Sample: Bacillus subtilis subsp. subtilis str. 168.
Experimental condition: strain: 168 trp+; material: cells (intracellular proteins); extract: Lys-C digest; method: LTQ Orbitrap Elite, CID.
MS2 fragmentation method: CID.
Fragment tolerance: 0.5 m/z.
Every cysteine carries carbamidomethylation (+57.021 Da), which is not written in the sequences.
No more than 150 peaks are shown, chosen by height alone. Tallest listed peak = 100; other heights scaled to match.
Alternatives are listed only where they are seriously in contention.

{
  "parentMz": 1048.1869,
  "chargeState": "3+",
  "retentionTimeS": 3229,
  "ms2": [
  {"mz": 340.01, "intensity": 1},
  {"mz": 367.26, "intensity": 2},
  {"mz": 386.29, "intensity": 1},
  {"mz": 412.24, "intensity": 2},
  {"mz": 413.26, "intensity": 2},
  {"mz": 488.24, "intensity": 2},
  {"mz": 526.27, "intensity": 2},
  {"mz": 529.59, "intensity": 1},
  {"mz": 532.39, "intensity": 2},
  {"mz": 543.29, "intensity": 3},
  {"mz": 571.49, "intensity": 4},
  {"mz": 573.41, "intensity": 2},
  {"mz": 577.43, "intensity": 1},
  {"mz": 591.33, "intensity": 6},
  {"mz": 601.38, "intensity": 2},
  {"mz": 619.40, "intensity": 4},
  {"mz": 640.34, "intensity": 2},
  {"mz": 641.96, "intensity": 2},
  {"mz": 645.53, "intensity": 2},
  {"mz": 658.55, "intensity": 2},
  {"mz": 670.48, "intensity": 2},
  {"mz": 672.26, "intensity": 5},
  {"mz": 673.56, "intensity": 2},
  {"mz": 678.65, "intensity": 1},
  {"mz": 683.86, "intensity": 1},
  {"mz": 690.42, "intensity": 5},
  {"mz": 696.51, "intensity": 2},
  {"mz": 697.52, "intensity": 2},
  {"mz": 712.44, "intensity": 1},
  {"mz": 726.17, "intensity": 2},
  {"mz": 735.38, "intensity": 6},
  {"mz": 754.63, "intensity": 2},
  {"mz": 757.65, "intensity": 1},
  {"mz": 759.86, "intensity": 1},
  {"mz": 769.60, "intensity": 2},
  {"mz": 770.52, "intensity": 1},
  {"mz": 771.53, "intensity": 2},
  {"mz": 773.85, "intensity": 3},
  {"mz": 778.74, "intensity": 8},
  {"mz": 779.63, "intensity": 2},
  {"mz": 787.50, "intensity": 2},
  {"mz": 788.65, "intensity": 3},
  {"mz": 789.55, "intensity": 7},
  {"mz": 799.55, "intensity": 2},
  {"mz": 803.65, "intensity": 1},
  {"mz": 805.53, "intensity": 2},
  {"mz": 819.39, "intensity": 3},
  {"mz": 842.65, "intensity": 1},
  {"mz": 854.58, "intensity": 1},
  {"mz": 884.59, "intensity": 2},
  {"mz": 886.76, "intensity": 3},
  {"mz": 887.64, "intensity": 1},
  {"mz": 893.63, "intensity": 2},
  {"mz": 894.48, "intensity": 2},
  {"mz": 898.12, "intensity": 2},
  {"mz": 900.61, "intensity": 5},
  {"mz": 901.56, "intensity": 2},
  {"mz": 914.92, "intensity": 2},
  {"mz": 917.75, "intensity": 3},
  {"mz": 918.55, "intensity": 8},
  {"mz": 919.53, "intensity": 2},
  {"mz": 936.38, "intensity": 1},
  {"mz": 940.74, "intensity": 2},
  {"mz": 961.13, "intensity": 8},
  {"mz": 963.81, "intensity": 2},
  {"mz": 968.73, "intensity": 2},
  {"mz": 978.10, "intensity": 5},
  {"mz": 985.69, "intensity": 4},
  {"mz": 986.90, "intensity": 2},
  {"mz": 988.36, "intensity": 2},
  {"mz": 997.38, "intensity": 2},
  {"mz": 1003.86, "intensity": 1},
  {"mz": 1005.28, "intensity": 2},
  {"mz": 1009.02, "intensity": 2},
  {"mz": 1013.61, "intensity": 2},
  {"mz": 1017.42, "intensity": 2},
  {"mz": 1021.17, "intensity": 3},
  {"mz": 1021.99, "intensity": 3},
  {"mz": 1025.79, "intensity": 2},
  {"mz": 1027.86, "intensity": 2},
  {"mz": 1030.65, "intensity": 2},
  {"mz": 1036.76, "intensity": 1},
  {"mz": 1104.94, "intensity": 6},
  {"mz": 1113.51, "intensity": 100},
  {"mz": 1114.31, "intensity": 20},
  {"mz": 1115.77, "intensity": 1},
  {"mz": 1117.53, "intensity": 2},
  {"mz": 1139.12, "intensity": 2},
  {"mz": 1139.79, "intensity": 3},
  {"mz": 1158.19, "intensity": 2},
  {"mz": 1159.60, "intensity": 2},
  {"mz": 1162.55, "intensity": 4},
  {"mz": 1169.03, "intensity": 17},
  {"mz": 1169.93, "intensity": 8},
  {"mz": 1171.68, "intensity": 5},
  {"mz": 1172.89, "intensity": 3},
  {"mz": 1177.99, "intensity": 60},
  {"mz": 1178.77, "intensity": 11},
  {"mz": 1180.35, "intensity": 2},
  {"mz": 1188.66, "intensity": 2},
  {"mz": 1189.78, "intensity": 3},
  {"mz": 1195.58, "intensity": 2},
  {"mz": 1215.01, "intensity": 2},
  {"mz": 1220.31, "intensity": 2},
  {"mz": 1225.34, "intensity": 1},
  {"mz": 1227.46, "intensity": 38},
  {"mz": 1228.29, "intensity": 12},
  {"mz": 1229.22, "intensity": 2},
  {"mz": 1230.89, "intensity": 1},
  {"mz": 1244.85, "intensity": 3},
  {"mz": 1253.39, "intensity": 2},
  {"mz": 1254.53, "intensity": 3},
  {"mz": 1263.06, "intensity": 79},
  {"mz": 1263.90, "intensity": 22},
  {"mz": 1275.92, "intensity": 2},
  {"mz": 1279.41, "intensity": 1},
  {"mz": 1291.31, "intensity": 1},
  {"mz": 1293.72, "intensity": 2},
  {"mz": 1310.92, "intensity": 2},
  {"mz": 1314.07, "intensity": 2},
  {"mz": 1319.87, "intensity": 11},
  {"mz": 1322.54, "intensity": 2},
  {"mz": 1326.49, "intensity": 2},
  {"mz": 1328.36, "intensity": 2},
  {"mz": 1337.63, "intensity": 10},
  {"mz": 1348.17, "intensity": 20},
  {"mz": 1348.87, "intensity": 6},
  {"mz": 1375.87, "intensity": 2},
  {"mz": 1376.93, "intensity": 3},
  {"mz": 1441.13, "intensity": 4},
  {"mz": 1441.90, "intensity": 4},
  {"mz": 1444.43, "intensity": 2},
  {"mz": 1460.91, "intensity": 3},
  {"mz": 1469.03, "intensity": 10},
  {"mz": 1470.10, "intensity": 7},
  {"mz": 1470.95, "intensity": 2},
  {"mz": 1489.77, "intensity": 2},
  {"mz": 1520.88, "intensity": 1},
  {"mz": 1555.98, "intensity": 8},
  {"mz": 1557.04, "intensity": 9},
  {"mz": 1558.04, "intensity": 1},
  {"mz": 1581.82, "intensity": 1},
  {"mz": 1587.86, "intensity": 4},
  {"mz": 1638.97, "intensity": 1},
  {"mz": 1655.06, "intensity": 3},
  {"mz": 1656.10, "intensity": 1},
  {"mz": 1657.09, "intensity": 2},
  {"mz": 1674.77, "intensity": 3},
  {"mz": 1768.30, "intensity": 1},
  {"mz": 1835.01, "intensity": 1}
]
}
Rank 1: MMGEGIAVEPSSGEIVSPAEGEVIQIFHTK (99%)
Modified residues: none; Monoisotopic mass: 3141.5362 Da; Mass error: +0.8 ppm; Explained intensity: 55%; Bond coverage: 15 of 29; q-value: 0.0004; Protein: Phosphotransferase enzyme IIA component PtsA (ptsA, P50829); Position in protein: 43-72; Taxon: Bacillus subtilis; Residues the ladder does not order: G3-E4, G5-I6, P10-S11, G13-E14, P18-E22, V23-Q25, F27-K30
Peak annotations:
532.39: y4
601.38: b6-H2O
619.40: b6
645.53: y5
690.42: b7
771.53: b8-H2O
778.74: y14 2+
789.55: b8
900.61: b9-H2O
901.56: b9-H2O iso1
918.55: b9
919.53: b9 iso1
985.69: y8
1021.17: y19 2+
1113.51: y21 2+
1169.03: y22-H2O 2+
1177.99: y22 2+
1189.78: b12
1227.46: y23 2+
1263.06: y24 2+
1348.17: y26 2+
1375.87: b14
1441.13: y28 2+
1469.03: y13
1470.10: y13 iso1
1555.98: y14
1557.04: y14 iso1
1587.86: b16
1655.06: y15
1656.10: y15 iso1
1674.77: b17